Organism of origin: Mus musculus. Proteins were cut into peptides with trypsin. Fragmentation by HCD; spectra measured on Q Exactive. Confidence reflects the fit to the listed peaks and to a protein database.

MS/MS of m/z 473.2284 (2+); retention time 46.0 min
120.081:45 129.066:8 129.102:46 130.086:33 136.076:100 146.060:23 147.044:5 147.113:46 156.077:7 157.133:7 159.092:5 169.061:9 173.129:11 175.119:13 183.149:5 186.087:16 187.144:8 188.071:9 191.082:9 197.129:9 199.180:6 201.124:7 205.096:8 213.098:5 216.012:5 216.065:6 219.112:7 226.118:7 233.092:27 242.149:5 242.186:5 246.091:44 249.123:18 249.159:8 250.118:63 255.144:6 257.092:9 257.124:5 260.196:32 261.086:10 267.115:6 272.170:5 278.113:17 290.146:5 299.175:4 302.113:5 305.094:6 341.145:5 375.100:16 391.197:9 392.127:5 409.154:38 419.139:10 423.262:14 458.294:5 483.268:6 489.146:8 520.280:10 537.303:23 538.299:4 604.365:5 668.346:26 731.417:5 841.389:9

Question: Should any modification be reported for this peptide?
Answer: No, there is none to report.

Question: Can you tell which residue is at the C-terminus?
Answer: Lysine (K)

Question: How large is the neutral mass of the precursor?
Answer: Result 944.442 Da; calc: (m/z − 1.00728) × 2.

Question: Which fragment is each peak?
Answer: y1+ +K 147.113 | y2+ +L 260.196 | y3+ +Y 423.262 | y4+ +N 537.303 | y5+ +M 668.346 | b2+ +NY 278.113 | b3+ +M 409.154 | y1-H2O+ 129.102 | y1-NH3+ 130.086 | y2-H2O+ 242.186 | y4-NH3+ 520.280 | b2-NH3+ 261.086 | b3-NH3+ 392.127 | a2+ 250.118 | internal MN 246.091 | internal NYL 391.197 | immonium Y 136.076

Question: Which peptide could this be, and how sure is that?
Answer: {"NYMNYLK": "very strong"}